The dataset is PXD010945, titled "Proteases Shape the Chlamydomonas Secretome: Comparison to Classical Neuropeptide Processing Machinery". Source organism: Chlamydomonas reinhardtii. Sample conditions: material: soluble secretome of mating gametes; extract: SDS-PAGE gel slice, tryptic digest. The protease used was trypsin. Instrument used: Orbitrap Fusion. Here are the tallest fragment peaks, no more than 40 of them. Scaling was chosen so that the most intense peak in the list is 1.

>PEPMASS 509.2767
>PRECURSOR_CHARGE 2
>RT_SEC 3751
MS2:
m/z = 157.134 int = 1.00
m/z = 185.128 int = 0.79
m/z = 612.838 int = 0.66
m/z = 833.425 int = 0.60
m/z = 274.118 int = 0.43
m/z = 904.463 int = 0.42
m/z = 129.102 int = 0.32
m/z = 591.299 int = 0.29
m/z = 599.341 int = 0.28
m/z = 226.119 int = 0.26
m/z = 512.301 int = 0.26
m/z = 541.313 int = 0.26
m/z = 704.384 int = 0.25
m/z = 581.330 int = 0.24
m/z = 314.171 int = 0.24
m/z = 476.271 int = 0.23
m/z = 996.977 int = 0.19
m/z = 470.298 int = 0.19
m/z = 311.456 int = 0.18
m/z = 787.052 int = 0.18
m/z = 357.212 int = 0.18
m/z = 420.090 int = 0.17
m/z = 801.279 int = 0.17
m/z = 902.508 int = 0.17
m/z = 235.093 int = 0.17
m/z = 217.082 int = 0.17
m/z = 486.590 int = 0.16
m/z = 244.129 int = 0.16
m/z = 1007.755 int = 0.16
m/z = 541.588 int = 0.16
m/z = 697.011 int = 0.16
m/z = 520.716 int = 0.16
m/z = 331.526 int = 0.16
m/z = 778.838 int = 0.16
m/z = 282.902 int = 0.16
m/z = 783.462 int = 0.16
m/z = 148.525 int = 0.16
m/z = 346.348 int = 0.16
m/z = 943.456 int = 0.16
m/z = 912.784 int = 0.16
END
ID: LAELDKIDT, 0.98
Modifications: none; Formula: C44H76N10O17; Monoisotopic mass: 1016.5390 Da; Backbone bonds with an ion: 6 of 8; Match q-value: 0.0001
Explained peaks: 157.134 a2, 185.128 b2, 217.082 y2-H2O, 235.093 y2, 244.129 internal DK, 314.171 b3, 357.212 internal LDK, 470.298 internal LDKI, 476.271 y4, 591.299 y5, 704.384 y6, 783.462 b7, 833.425 y7, 904.463 y8